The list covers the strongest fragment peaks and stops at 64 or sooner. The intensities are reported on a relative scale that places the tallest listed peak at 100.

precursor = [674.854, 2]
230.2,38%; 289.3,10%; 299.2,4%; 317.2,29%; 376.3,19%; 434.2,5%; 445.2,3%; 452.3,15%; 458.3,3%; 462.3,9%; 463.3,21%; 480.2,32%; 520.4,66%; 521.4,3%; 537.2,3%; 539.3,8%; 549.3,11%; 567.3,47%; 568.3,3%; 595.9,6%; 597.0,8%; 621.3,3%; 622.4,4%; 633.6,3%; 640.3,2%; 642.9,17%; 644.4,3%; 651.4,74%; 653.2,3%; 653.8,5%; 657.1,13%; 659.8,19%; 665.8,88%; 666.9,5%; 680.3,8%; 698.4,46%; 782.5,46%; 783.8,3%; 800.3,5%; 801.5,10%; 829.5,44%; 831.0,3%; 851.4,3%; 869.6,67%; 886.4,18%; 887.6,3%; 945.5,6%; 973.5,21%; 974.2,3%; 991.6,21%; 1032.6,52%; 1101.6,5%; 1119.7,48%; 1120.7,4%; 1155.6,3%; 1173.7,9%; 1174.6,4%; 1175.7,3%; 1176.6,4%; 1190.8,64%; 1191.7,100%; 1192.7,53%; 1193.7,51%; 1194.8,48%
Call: [+229.1629]-SYSMMGSK[+229.1629] (almost certain, 99%)
Calculated monoisotopic mass: 1347.6932 Da; Explained intensity: 57%; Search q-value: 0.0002; From protein: Kinesin-like protein (PAPYR_7349, A0ABQ8UK85); Protein positions: 119-126; Species: Paratrimastix pyriformis; Order not fixed by the main ion series: none
Explained peaks: a(1) (289.3); b(1) (317.2); y(1) (376.3); a(2) (452.3); b(2)-H2O (462.3); y(2) (463.3); b(2) (480.2); y(3) (520.4); y(3) isotope (521.4); a(3) (539.3); b(3)-H2O (549.3); b(3) (567.3); b(3) isotope (568.3); y(4) (651.4); precursor-H2O 2+ (665.8); b(4)-H2O (680.3); b(4) (698.4); y(5) (782.5); a(5) (801.5); b(5) (829.5); y(6)-H2O (851.4); y(6) (869.6); b(6) (886.4); b(6) isotope (887.6); a(7) (945.5); b(7) (973.5); y(7) (1032.6)

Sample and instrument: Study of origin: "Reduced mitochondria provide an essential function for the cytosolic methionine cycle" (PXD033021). The sample comes from Paratrimastix pyriformis. The sample: material: cells; tmt channels: differential centrifugation subcellular fractions (LOPIT). Proteins were digested with trypsin. Mass spectrometer: Orbitrap Fusion. Fragmentation method: CID. The fragment scans are low resolution (about ±0.5 m/z).